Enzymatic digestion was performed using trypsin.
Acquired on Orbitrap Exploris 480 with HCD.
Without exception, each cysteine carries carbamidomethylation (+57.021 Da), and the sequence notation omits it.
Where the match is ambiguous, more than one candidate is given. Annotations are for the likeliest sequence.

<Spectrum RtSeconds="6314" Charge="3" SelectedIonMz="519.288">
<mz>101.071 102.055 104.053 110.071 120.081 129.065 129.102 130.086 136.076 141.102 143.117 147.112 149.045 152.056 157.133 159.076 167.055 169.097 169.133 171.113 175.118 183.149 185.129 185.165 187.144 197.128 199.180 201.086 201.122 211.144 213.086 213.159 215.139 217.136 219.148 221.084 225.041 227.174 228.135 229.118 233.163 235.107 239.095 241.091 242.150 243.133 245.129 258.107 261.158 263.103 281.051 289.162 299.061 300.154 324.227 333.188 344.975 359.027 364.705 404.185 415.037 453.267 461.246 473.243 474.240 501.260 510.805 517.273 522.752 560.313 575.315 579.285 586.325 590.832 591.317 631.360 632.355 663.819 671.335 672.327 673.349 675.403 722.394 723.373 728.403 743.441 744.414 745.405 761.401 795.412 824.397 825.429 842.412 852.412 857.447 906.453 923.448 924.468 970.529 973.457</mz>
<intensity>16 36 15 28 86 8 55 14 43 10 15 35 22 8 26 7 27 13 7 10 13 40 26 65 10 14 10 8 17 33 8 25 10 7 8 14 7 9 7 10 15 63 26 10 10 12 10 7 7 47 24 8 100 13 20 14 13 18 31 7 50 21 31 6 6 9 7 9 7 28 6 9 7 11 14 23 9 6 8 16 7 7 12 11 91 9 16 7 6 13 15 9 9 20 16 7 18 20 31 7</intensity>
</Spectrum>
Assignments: {"175.118": "y1 +R", "333.188": "y3 +TG", "461.246": "y4 +Q", "560.313": "y5 +V", "728.403": "y7 +PA", "364.705": "y7^2+", "857.447": "y8 +E", "970.529": "y9 +L", "590.832": "y11^2+ +PI", "263.103": "b2 +DF", "473.243": "b4 +LP", "586.325": "b5 +I", "235.107": "a2", "324.227": "internal-LPI", "453.267": "internal-PILE", "101.071": "Q immonium", "102.055": "E immonium", "120.081": "F immonium"}
Leading candidate: DFLPILEPAVQTGR - confident, 99%
Mods: none | Calculated mass: 1554.8406 Da | Explained intensity: 30% | Bonds covered: 10 of 13 | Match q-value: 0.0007 | Precursor neutral mass: 1554.842 Da